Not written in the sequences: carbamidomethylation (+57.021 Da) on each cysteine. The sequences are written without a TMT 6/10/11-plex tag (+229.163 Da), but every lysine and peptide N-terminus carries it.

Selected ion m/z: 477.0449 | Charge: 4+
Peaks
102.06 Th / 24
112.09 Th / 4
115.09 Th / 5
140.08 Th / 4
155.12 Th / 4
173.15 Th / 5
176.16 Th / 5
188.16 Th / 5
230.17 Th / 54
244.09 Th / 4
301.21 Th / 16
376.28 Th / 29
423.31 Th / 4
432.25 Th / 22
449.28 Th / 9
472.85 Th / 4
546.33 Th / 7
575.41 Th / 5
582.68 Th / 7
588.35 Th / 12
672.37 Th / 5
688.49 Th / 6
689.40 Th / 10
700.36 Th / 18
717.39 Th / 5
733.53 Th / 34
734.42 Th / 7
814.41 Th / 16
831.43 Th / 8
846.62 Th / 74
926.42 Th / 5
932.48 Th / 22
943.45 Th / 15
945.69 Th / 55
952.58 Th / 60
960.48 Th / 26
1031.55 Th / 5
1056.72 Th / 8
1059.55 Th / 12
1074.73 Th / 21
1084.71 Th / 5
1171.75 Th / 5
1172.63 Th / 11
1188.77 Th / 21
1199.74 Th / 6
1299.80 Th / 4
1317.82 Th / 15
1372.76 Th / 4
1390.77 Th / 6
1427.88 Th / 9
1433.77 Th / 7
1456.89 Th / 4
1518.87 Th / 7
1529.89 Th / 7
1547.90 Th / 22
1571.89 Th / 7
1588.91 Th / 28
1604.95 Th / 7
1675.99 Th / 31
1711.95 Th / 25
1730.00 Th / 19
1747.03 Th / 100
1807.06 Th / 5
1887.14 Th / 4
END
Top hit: AMRENEVIKK
Probability correct: 99%
Modified residues: only the fixed ones
Explained intensity: 57%
Bond coverage: 9 of 9
Neutral mass: 1904.150 Da
Order not fixed by the main ion series: none
Assigned peaks: 102.06 imm. E | 112.09 imm. R-17 | 230.17 cleaved tag | 244.09 EN internal | 301.21 b1 | 376.28 y1 | 432.25 b2 | 588.35 b3 | 689.40 a4 | 700.36 b4-17 | 717.39 b4 | 733.53 y2 | 814.41 b5-17 | 831.43 b5 | 846.62 y3 | 932.48 a6 | 943.45 b6-17 | 945.69 y4 | 960.48 b6 | 1031.55 a7 | 1056.72 y5-18 | 1059.55 b7 | 1074.73 y5 | 1171.75 y6-17 | 1172.63 b8 | 1188.77 y6 | 1299.80 y7-18 | 1317.82 y7 | 1456.89 y8-17 | 1529.89 b9 | 1604.95 y9

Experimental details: Sample: Staphylococcus aureus. Conditions of this sample: tmt mix: ticagrelor doses and temperatures (2D thermal proteome profiling). The digestion used trypsin. The instrument was Q Exactive.